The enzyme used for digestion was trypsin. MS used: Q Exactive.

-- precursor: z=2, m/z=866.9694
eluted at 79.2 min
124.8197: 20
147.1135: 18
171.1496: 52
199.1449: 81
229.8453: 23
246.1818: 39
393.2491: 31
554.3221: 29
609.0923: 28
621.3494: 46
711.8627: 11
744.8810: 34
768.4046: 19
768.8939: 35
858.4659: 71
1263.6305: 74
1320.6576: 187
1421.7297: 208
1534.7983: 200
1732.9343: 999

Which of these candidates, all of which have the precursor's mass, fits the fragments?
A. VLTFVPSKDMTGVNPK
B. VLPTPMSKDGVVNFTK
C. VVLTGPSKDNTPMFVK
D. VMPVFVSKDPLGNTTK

C fits best.

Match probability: 0.99
Peak annotations: 147.1135: y1; 171.1496: a2; 199.1449: b2; 246.1818: y2; 393.2491: y3; 621.3494: y5; 858.4659: p-NH3++; 1263.6305: y11; 1320.6576: y12; 1421.7297: y13; 1534.7983: y14; 1732.9343: p